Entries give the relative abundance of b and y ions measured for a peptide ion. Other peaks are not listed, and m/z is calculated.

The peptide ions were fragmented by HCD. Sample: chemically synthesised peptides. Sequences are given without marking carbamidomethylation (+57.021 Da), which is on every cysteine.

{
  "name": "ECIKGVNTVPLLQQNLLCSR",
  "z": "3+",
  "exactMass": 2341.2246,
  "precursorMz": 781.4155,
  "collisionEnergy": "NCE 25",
  "peak_list": [[175.119, 38, "y1"], [262.151, 85, "y2"], [290.081, 31, "b2"], [422.182, 198, "y3"], [451.724, 110, "b8++"], [501.258, 100, "b9++"], [509.759, 24, "y8++"], [535.266, 190, "y4"], [549.784, 64, "b10++"], [566.301, 66, "y9++"], [606.326, 53, "b11++"], [648.350, 61, "y5"], [662.868, 147, "b12++"], [671.369, 1000, "y11++"], [687.349, 56, "b6"], [720.903, 29, "y12++"], [762.393, 323, "y6"], [790.927, 21, "b14++"], [801.392, 34, "b7"], [890.451, 241, "y7"], [902.440, 161, "b8"], [904.490, 71, "b16++"], [1001.508, 509, "b9"], [1018.510, 354, "y8"], [1131.594, 137, "y9"], [1211.645, 54, "b11"], [1244.678, 31, "y10"], [1324.729, 82, "b12"], [1341.731, 611, "y11"], [1452.788, 21, "b13"]]
}

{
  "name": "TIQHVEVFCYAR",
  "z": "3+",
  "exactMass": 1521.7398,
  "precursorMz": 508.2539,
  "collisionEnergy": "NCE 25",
  "peak_list": [[175.119, 49, "y1"], [205.113, 8, "y3++"], [215.139, 235, "b2"], [246.156, 106, "y2"], [285.129, 157, "y4++"], [290.166, 9, "b5++"], [343.198, 11, "b3"], [354.687, 173, "b6++"], [358.663, 366, "y5++"], [404.222, 99, "b7++"], [408.197, 36, "y6++"], [409.219, 535, "y3"], [477.756, 54, "b8++"], [480.257, 67, "b4"], [557.771, 11, "b9++"], [569.250, 1000, "y4"], [579.325, 86, "b5"], [590.782, 129, "y9++"], [654.811, 407, "y10++"], [708.367, 484, "b6"], [711.353, 144, "y11++"], [716.318, 695, "y5"], [807.436, 546, "b7"], [815.387, 177, "y6"], [944.429, 130, "y7"], [954.504, 100, "b8"], [1043.498, 102, "y8"], [1114.535, 17, "b9"]]
}

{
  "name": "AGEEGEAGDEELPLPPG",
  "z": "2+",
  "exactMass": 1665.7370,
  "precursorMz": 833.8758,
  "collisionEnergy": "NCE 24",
  "peak_list": [[173.092, 97, "y2"], [270.145, 1000, "y3"], [480.282, 50, "y5"], [573.215, 13, "b6"], [593.366, 16, "y6"], [644.252, 16, "b7"], [816.301, 18, "b9"], [945.343, 18, "b10"], [1074.386, 46, "b11"], [1187.470, 178, "b12"], [1284.523, 32, "b13"], [1397.607, 284, "b14"]]
}

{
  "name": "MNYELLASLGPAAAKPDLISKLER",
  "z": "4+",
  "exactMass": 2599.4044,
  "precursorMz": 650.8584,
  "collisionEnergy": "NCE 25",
  "peak_list": [[175.119, 21, "y1"], [246.091, 630, "b2"], [316.690, 22, "y5++"], [373.232, 14, "y6++"], [409.154, 218, "b3"], [417.246, 25, "y3"], [429.774, 74, "y7++"], [503.631, 416, "y14+++"], [522.638, 538, "y15+++"], [535.814, 60, "y9++"], [538.197, 200, "b4"], [545.341, 11, "y4"], [560.333, 190, "y16+++"], [589.344, 478, "y17+++"], [599.861, 54, "y10++"], [613.023, 810, "y18+++"], [632.373, 69, "y5"], [635.380, 100, "y11++"], [650.718, 861, "y19+++"], [670.898, 101, "y12++"], [688.412, 473, "y20+++"], [706.417, 54, "y13++"], [731.426, 274, "y21+++"], [745.457, 13, "y6"], [754.943, 764, "y14++"], [764.365, 107, "b6"], [783.454, 1000, "y15++"], [785.781, 420, "y22+++"], [823.795, 106, "y23+++"], [835.402, 65, "b7"], [839.996, 196, "y16++"], [883.512, 383, "y17++"], [919.031, 467, "y18++"], [922.434, 51, "b8"], [975.573, 137, "y19++"], [1032.115, 77, "y20++"], [1035.518, 13, "b9"], [1070.620, 85, "y9"], [1092.539, 20, "b10"], [1096.636, 21, "y21++"]]
}

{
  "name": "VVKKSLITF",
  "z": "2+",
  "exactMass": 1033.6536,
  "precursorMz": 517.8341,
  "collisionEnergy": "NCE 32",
  "peak_list": [[166.086, 550, "y1"], [199.144, 298, "b2"], [228.171, 35, "b4++"], [267.134, 1000, "y2"], [327.239, 23, "b3"], [328.229, 9, "b6++"], [380.218, 23, "y3"], [384.771, 25, "b7++"], [418.766, 85, "y7++"], [435.295, 95, "b8++"], [455.334, 44, "b4"], [468.300, 158, "y8++"], [655.450, 171, "b6"], [708.429, 157, "y6"], [768.534, 438, "b7"], [836.524, 621, "y7"], [869.582, 104, "b8"], [935.592, 97, "y8"]]
}

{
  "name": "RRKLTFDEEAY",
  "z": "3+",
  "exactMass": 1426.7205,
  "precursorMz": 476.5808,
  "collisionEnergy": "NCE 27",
  "peak_list": [[182.081, 541, "y1"], [253.118, 105, "y2"], [401.756, 6, "b6++"], [459.269, 214, "b7++"], [523.791, 171, "b8++"], [588.312, 1000, "b9++"], [623.831, 991, "b10++"]]
}